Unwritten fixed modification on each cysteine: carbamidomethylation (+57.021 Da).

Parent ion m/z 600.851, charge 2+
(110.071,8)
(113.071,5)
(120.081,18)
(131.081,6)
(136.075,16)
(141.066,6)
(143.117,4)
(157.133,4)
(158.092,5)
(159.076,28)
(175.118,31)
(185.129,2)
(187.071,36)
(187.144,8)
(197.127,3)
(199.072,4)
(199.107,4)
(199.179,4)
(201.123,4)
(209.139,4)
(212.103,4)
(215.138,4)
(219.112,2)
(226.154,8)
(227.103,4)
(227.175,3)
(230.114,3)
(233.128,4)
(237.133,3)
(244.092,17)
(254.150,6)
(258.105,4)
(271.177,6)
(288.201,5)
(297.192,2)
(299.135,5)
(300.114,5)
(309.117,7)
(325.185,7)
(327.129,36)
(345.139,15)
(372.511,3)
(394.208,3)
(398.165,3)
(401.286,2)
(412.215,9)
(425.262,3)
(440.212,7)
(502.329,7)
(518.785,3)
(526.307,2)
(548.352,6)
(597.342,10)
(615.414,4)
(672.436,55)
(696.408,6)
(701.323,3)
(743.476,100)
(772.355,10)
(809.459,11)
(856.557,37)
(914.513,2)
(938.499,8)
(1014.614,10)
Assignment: DAGTIAGLTILR - secure
Explained intensity: 67%
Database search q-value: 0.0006
From protein: Endoplasmic reticulum chaperone BIP (DASC09_044940, A0AAV5QRU0)
Residues: 201-212
Order not fixed by the main ion series: D1-A2
Fragment assignments: 157.133 [internal IA-28], 158.092 [y1-17], 159.076 [a2], 175.118 [y1], 185.129 [internal IA], 187.071 [b2], 187.144 [internal TI-28], 197.127 [internal TI-18], 199.179 [internal IL-28], 212.103 [internal AGT-18], 215.138 [internal TI], 227.175 [internal IL], 230.114 [internal AGT], 244.092 [b3], 271.177 [y2-17], 288.201 [y2], 327.129 [b4-18], 345.139 [b4], 401.286 [y3], 440.212 [b5-18], 502.329 [y4], 615.414 [y5], 672.436 [y6], 743.476 [y7], 856.557 [y8], 1014.614 [y10]

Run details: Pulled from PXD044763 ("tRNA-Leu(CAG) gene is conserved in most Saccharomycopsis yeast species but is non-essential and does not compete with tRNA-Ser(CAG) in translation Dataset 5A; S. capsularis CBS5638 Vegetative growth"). Sample source (organism): Saccharomycopsis capsularis. Sample details: strain: CBS5638; material: cells; time: 3 days (vegetative growth); medium: YPD agar. Proteolytic enzyme: trypsin. What were the spectra measured on? Q Exactive. The software merged each recognised isotope cluster into one peak at charge 1.